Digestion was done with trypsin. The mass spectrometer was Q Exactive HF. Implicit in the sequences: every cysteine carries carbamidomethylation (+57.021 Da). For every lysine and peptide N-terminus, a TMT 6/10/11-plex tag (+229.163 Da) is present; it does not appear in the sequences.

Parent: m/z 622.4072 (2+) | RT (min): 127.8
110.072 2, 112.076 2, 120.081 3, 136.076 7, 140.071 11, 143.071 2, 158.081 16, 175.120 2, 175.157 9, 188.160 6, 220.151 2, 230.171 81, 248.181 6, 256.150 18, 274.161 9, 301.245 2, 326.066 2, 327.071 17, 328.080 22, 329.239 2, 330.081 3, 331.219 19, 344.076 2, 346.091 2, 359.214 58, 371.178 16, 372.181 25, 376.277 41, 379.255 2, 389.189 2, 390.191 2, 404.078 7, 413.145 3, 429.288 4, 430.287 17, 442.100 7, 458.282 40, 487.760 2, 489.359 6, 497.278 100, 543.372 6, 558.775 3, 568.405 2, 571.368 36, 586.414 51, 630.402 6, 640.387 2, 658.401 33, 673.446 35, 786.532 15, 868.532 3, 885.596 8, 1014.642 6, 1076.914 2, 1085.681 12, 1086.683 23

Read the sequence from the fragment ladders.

The precursor appears at m/z 622.4072 with charge 2+; its neutral mass is 1242.800 Da.

With water plus a proton (19.018) as the starting point, the y ladder from the C-terminus reads:
y1 376.277: +357.259 = K(+229.16)
y2 489.359: +113.082 = L/I
y3 586.414: +97.055 = P
y4 673.446: +87.032 = S
y5 786.532: +113.086 = L/I
y6 885.596: +99.064 = V
Interval from the last y ion to the full peptide (MH+): 358.21 = E with the terminal +229.16

Take a proton (1.007) as the start and read the b series from the N-terminus:
b1 359.214: +358.207 = E with the terminal +229.16
b2 458.282: +99.068 = V
b3 571.368: +113.086 = L/I
b4 658.401: +87.033 = S
b6 868.532: +210.131 = a gap, perhaps L/I + P
From the end of the b ladder to the whole peptide (MH+, less water): 357.26 = K(+229.16)

Spectrum assigned to EVLSPLK (calc. 1242.795 Da). The steps do not tell L from I, so the letters chosen there are not shown by the ladders.

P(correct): 0.99
Peaks accounted for:
  230.171 cleaved tag
  331.219 a1
  359.214 b1
  376.277 y1
  430.287 a2
  458.282 b2
  489.359 y2
  543.372 a3
  568.405 y3-18
  571.368 b3
  586.414 y3
  630.402 a4
  640.387 b4-18
  658.401 b4
  673.446 y4
  786.532 y5
  868.532 b6
  885.596 y6